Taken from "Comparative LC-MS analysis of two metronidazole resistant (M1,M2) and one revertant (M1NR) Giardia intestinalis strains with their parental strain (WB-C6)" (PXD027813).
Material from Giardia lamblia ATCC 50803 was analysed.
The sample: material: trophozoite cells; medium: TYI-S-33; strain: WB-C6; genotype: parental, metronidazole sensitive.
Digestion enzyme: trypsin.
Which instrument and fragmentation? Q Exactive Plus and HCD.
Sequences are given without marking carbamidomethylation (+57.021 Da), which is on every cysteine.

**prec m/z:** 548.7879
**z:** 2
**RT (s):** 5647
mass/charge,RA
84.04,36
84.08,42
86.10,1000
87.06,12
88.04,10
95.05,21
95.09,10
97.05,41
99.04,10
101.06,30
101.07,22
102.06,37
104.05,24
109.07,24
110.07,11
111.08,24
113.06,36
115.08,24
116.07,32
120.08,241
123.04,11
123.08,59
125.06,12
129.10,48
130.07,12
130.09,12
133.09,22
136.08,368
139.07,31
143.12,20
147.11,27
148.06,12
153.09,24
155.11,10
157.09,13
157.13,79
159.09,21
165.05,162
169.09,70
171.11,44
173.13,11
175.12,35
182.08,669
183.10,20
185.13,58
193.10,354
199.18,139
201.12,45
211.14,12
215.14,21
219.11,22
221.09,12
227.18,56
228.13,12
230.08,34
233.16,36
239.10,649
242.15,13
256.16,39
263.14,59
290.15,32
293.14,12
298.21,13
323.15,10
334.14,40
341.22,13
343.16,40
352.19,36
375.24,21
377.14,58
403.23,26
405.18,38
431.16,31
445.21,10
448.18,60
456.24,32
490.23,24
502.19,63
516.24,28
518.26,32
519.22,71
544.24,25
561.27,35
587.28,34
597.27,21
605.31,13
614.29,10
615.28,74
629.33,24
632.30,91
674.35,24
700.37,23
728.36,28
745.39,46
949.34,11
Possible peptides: {"LINDFAAIGY": "99%"}
Calculated mass: 1095.5601 Da | Precursor mass error: +1.1 ppm | Bonds covered: 7 of 9 | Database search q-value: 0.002 | Protein: Glucokinase (GL50803_008826, E2RU42) | Taxon: Giardia intestinalis | Peptide ends: one end was not made by the enzyme | Order not fixed by the main ion series: F5-A6
Explained peaks: 86.10 = L/I immonium; 182.08 = y1; 239.10 = y2; 136.08 = Y immonium; 120.08 = F immonium; 199.18 = a2; 157.13 = int. AI-CO; 448.18 = int. NDFA; 185.13 = int. AI; 377.14 = int. NDF; 227.18 = b2; 745.39 = b7; 171.11 = int. IG; 343.16 = int. IND; 334.14 = int. DFA; 256.16 = int. AAI; 405.18 = int. DFAA; 352.19 = y3; 230.08 = int. ND; 290.15 = int. FAA; 456.24 = b4; 728.36 = b7-NH3; 403.23 = int. FAAI; 490.23 = int. INDF; 674.35 = b6; 219.11 = int. FA; 143.12 = int. IG-CO; 242.15 = int. AIG; 341.22 = b3; 228.13 = int. IN; 221.09 = y2-H2O; 87.06 = N immonium; 88.04 = D immonium